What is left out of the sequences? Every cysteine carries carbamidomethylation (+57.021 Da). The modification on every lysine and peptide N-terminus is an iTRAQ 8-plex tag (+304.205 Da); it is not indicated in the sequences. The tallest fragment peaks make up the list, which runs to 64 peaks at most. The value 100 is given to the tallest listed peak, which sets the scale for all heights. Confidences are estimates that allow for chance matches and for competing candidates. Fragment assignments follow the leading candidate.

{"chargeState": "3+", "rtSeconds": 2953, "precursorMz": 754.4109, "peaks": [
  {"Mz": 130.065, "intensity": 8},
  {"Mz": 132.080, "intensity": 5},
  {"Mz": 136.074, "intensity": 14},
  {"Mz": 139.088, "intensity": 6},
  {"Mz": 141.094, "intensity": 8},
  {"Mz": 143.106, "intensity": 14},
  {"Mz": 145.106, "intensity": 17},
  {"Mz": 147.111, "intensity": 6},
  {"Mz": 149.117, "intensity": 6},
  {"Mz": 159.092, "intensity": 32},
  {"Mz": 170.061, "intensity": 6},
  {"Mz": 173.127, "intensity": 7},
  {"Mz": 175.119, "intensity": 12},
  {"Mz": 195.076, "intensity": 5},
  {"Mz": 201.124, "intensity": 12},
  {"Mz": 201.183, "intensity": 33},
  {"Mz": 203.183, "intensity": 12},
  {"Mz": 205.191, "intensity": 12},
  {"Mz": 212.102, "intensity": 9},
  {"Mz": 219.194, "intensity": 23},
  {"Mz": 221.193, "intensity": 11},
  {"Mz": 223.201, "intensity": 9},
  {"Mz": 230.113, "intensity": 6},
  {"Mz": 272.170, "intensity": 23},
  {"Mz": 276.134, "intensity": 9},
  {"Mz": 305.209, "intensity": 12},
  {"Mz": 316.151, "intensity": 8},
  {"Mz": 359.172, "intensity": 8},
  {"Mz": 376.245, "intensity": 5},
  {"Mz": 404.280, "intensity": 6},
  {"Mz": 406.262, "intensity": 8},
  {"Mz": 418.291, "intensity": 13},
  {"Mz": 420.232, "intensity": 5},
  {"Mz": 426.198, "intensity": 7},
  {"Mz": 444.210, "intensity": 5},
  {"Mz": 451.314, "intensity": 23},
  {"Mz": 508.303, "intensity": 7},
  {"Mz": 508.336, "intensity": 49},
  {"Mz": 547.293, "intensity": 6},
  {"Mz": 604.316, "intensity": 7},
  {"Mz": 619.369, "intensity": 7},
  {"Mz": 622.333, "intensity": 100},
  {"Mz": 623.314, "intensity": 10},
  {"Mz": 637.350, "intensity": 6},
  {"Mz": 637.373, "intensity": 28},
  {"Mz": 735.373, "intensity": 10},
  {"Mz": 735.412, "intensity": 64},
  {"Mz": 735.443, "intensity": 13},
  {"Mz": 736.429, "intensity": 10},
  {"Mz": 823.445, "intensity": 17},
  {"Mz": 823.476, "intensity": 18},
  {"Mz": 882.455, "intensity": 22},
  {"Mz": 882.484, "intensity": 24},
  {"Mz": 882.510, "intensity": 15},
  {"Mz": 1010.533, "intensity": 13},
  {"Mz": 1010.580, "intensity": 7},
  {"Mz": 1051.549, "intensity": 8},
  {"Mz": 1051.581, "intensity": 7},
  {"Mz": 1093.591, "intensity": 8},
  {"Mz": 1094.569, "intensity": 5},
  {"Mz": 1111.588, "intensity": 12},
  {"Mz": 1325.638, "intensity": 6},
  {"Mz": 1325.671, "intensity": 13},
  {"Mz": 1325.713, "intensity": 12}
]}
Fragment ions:
ion	m/z
b3	622.333
b4	735.412
y2	508.336
immonium W	159.092
y3	637.373
b5	882.484
y1	451.314
y4	823.476
b9	1325.671
b6	1010.533
int. TV	201.124
b7	1111.588
intact tag	305.209
int. QT-H2O	212.102
int. FQ	276.134
b7-H2O	1093.591
b1	406.262
y3-H2O	619.369
y6	1051.581
int. TV-CO	173.127
b3-H2O	604.316
int. QT	230.113
b7-NH3	1094.569
Hits:
#1 TTDIFQTVDLWEGK	99%
PTMs: only the fixed ones
Monoisotopic mass: 2260.2201 Da
Error: -4.1 ppm
Precursor neutral mass: 2260.211 Da
Residues whose order the peaks leave open: T2-D3

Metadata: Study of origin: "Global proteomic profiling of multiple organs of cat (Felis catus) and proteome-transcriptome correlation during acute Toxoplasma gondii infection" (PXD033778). Organism of origin: Felis catus. Sample details: time: 7 days post-infection. Protein cleavage by trypsin. The instrument in this experiment was TripleTOF 5600.